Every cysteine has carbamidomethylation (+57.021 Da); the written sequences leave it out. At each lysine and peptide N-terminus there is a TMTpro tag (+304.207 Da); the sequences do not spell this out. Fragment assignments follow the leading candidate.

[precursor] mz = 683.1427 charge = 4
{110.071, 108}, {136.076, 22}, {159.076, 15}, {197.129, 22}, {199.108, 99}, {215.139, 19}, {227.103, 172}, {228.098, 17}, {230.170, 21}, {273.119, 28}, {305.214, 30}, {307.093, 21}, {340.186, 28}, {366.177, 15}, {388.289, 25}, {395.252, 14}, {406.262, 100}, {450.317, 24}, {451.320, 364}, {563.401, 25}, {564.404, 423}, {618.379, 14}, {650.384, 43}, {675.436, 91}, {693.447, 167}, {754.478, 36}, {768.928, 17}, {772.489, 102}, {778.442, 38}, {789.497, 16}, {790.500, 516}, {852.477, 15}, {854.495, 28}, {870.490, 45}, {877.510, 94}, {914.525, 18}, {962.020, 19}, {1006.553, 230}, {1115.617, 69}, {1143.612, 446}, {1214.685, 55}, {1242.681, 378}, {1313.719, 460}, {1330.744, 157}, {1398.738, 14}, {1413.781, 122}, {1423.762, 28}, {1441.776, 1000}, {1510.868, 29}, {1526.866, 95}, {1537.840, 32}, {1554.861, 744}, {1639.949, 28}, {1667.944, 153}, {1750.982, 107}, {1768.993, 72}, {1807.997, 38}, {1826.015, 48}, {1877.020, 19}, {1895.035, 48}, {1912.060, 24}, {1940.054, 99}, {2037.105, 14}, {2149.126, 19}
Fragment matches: {"y1": 451.320, "y2": 564.404, "y3": 693.447, "y4": 790.500, "b1": 406.262, "b3": 650.384, "b4": 778.442, "b5": 877.510, "b6": 1006.553, "b7": 1143.612, "b8": 1242.681, "b9": 1313.719, "b10": 1441.776, "b11": 1554.861, "b12": 1667.944, "b13": 1768.993, "b14": 1826.015, "b15": 1940.054, "b16": 2037.105, "y3-H2O": 675.436, "y4-H2O": 772.489, "b10-H2O": 1423.762, "b11-NH3": 1537.840, "b11-H2O^2": 768.928, "b13-H2O": 1750.982, "b14-H2O": 1807.997, "b15-NH3^2": 962.020, "b17-NH3": 2149.126, "a7": 1115.617, "a8": 1214.685, "a10": 1413.781, "a11": 1526.866, "a12": 1639.949, "a15": 1912.060, "internal TG": 159.076, "internal LT-H2O": 197.129, "internal PE-CO": 199.108, "internal LT": 215.139, "internal PE": 227.103, "internal TGN": 273.119, "internal PEL": 340.186, "internal VEH": 366.177, "immonium H": 110.071, "tag ion": 305.214}
Rank 1: TPFQVEHVAQLLTGNPELK
Chance of being right: 0.99
PTMs: only the fixed ones; Explained intensity: 92%; Cleavages seen: 17 of 18; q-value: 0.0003; Neutral mass: 2728.542 Da; Residues whose order the peaks leave open: P2-F3

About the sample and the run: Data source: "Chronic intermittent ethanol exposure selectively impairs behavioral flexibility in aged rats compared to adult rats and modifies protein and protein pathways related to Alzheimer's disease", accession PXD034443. The sample comes from Rattus norvegicus. The sample: material: hippocampus; time: young adult (8 weeks old at start); tmt mix: ethanol gavage and water gavage rats; fraction: 15. Proteolysis was carried out with trypsin. What were the spectra measured on? Q Exactive HF.